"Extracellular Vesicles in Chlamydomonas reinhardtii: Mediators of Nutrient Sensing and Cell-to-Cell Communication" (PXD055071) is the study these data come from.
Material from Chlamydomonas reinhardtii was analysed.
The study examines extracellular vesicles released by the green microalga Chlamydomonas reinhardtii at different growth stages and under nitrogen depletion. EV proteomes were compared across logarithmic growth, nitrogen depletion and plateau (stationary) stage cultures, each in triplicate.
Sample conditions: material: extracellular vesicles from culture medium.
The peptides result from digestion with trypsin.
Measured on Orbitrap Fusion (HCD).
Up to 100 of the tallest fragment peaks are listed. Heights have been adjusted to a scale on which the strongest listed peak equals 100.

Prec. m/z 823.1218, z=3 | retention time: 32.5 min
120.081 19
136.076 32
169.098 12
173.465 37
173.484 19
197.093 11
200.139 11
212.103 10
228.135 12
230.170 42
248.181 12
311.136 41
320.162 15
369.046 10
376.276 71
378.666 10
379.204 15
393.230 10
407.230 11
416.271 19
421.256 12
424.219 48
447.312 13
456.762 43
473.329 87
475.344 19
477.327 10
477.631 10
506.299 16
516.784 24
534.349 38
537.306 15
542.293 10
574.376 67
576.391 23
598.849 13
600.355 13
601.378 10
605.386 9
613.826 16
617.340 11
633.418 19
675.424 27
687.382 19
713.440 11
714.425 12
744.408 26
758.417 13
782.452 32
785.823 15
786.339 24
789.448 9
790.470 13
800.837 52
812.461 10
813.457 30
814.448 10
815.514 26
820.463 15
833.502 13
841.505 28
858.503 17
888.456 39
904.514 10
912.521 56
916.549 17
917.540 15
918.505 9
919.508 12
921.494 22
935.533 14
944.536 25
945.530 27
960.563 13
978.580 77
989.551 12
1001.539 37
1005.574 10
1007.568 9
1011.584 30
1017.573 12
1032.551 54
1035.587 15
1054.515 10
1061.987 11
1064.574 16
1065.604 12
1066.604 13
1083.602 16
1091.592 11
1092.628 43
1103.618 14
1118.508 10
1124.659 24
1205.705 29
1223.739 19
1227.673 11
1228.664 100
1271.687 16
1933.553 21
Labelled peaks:
888.456 → y7
1001.539 → y8 +L
1271.687 → y11 +GNV
600.355 → b3 +[TMT6plex]-LEQ
713.440 → b4 +L
841.505 → b5 +Q
1083.602 → b7 +QN
542.293 → y9-NH3++
1065.604 → b7-H2O
230.170 → whole tag
1066.604 → b7-H2O isotope
Peptide: [TMT6plex]-LEQLQQNLGNVLSQQQEIR - strong
Modifications: a TMT 6/10/11-plex tag on the N-terminus
Formula: C102[13C]4H180N31[15N]O35
Precursor mass error: +1.7 ppm
Explained intensity: 11%
Cleavages seen: 7 of 18
Source protein: HNH nuclease domain-containing protein (CHLRE_09g403900v5, A8J1M7)
Protein's organism: Chlamydomonas reinhardtii
Neutral mass: 2466.344 Da